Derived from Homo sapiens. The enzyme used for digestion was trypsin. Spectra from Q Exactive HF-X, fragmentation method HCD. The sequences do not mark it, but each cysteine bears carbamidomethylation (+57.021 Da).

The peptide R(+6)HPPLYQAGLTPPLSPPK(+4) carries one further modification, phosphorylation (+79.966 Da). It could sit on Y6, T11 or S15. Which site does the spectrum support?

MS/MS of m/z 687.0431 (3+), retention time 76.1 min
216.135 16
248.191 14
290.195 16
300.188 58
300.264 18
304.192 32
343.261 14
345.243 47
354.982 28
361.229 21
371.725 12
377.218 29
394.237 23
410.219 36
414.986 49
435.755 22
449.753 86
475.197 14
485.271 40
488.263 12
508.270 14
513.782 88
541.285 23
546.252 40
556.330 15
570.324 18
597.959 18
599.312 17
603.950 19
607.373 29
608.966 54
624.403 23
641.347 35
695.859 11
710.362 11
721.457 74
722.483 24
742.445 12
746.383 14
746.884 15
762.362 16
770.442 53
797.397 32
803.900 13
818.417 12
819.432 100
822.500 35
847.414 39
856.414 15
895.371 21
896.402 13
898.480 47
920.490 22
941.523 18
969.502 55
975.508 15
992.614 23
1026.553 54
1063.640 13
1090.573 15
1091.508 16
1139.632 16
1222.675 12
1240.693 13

Ion evidence (y7++ at 410.219, y7 at 819.432 and b11 at 1240.693) fits S15, not T11. Localization to S15 is in line with b7++ at 449.753, b9++ at 513.782 and y7 at 819.432; localization to Y6 is not. It sits on S15: R(+6)HPPLYQAGLTPPLS(ph)PPK(+4).

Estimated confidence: very strong, 99%
Peak identities: y2 248.19 | y3 345.24 | y7 819.43 | y7++ 410.22 | y8 920.49 | y10 1090.57 | b2 300.19 | b5 607.37 | b5++ 304.19 | b6 770.44 | b7++ 449.75 | b8++ 485.27 | b9 1026.55 | b9++ 513.78 | b10 1139.63 | b10++ 570.32 | b11 1240.69 | y6-H3PO4 624.40 | y7-H3PO4 721.46 | y7-H3PO4++ 361.23 | y8-H3PO4 822.50 | y9-H2O++ 508.27 | y10-H3PO4 992.61 | y11-H3PO4 1063.64 | b11-H2O 1222.68 | a6 742.45 | internal PPLS(ph) 475.20